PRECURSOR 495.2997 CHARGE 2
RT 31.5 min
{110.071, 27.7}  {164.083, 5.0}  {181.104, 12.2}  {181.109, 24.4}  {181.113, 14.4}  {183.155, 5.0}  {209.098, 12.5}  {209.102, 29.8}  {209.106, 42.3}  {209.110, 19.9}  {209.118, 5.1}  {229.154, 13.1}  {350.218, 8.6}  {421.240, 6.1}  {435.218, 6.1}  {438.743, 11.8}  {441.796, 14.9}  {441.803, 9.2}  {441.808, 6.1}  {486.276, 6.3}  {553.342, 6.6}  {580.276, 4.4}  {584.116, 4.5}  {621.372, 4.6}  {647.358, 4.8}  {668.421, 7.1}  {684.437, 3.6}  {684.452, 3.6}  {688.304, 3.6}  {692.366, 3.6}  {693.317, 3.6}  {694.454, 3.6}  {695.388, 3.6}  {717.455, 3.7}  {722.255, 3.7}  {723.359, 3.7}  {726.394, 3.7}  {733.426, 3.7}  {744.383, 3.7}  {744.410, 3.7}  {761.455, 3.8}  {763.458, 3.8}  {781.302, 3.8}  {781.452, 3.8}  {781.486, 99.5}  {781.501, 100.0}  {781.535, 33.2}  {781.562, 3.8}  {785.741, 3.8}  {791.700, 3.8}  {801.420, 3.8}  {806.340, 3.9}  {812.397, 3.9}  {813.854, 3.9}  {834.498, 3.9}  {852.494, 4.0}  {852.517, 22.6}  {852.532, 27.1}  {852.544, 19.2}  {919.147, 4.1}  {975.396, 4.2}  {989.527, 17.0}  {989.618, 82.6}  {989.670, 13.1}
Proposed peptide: HAPIRVSPL
Chance of being right: 75%
Next best: HAPVRPVTL (confidence 15%)
More than one peptide fits the precursor and some of the fragments.
Neutral mass: 988.585 Da
Identified fragments (best match): y2 (229.154), y6 (684.437), y7 (781.486), y8 (852.532), b2 (209.102), b7 (761.455), y5-H2O (553.342), b7-NH3 (744.410), b8-NH3^2+ (421.240), a2 (181.109), imm. H (110.071)

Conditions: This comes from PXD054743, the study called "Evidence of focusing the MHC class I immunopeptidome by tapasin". The analysed material came from Homo sapiens. Recorded for this sample: strain: LCL 721.220; material: B-lymphoblast cell line; genotype: HLA-B*44:05 with tapasin; extract: MHC class I immunoaffinity purified peptides, acid eluted; fraction: 4. A protease was not used on the sample before the peptides were measured. Note that the instrument was TripleTOF 5600.